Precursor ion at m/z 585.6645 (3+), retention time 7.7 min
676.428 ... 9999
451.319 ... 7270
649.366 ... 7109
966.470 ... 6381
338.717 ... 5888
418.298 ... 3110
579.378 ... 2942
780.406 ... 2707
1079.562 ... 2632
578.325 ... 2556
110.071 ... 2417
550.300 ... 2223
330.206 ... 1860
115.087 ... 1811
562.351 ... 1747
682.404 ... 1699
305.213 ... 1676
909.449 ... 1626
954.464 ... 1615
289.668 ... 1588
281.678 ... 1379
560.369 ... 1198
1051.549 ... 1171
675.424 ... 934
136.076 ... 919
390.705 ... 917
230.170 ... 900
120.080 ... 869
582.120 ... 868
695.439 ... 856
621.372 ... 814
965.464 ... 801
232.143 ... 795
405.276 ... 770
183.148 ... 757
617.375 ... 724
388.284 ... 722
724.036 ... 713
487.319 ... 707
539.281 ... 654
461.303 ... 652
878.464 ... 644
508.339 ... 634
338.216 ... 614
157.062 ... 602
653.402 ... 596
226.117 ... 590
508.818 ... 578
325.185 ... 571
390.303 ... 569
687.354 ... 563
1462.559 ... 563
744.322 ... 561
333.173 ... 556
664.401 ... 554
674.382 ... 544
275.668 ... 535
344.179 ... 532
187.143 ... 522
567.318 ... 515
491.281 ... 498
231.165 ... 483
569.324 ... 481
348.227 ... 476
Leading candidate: (+304.21)-IC(+57.02)AMEGLPQK(+304.21) (very high)
Molecular formula: C64[13C]14H133N15[15N]4O21S2 | Intensity explained: 61% | Bonds covered: 9 of 9 | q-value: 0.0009 | From protein: Afamin (AFM, P43652) | Protein positions: 98-107 | Protein's organism: Homo sapiens | Observed mass: 1753.972 Da | Order not shown by the fragments: none
Peak labels:
  226.117 int. PQ
  281.678 y2-NH3 2+
  305.213 tag ion
  330.206 y3-NH3 2+
  338.717 y3 2+
  390.303 a1
  418.298 b1
  451.319 y1
  562.351 y2-NH3
  578.325 b2
  579.378 y2
  621.372 a3
  649.366 b3
  676.428 y3
  780.406 b4
  909.449 b5
  966.470 b6
  1079.562 b7

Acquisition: The biological source of the sample is Homo sapiens. Experimental condition: run type: fraction series; material: spinal cord tissue; extract: high-pH reversed-phase peptide fraction; fraction: 05. Enzyme used for proteolysis: trypsin. Instrument and fragmentation method: Orbitrap Astral, HCD.